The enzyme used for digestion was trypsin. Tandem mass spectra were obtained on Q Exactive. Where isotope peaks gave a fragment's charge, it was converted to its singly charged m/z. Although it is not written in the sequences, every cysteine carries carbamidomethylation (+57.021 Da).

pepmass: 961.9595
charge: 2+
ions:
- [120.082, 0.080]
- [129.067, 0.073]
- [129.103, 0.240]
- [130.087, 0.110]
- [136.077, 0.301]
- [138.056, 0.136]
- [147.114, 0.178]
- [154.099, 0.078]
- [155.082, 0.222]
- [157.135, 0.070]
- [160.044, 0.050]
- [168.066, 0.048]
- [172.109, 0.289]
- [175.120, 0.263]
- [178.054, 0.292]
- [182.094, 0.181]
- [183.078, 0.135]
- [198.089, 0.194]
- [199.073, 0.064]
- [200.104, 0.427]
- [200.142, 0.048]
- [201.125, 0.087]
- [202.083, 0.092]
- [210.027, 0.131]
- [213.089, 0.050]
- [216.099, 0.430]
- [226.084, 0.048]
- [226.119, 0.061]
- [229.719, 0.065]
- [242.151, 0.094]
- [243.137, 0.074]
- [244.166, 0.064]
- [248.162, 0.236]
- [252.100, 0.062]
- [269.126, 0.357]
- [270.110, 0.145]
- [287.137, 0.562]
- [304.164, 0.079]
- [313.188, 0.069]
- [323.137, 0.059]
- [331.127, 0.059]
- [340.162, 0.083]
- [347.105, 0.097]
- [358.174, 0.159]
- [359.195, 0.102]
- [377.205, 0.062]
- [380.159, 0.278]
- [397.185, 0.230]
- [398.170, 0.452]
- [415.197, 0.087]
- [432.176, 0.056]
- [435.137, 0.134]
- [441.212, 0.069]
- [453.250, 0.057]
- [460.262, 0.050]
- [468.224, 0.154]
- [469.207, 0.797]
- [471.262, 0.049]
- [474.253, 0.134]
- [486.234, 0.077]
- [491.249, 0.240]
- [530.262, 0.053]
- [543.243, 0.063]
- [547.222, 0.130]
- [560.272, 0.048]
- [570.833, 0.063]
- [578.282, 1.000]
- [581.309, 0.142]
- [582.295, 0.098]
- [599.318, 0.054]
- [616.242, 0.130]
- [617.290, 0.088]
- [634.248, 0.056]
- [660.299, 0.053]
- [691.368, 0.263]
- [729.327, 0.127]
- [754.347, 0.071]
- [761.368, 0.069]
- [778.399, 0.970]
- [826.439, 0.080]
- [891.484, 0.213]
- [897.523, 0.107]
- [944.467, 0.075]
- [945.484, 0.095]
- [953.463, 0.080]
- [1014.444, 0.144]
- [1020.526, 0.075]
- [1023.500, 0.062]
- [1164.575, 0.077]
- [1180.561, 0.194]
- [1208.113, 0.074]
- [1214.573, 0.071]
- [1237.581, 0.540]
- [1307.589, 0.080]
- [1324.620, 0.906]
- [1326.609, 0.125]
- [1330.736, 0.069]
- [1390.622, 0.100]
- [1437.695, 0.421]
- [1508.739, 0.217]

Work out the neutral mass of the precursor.
1921.904 Da, calculated as (m/z − 1.00728) × 2.

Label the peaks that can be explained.
y1+: 147.114
y2+: 248.162
y3+: 377.205
y4+: 491.249
y5+: 578.282
y6+: 691.368
y7+: 778.399
y8+: 891.484
y9+: 1020.526
y10+: 1180.561
y11+: 1237.581
y12+: 1324.620
y13+: 1437.695
y14+: 1508.739
b2+: 200.104
b3+: 287.137
b4+: 415.197
b5+: 486.234
b6+: 599.318
y1-H2O+: 129.103
y1-NH3+: 130.087
y3-H2O+: 359.195
y5-H2O+: 560.272
y7-NH3+: 761.368
y12-NH3+: 1307.589
b2-H2O+: 182.094
b2-NH3+: 183.078
b3-H2O+: 269.126
b3-NH3+: 270.110
b4-H2O+: 397.185
b4-NH3+: 398.170
b5-H2O+: 468.224
b5-NH3+: 469.207
b6-H2O+: 581.309
b6-NH3+: 582.295
b10-H2O+: 1014.444
a2+: 172.109
int(SQ-H2O): 198.089
int(LS): 201.125
int(SN): 202.083
int(SQ): 216.099
int(EI): 243.137
int(QAL): 313.188
int(SNE): 331.127
int(GCE): 347.105
int(ASQA): 358.174
int(SNET): 432.176

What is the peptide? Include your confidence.
  QASQALSGCEISISNETK (prob. 0.99)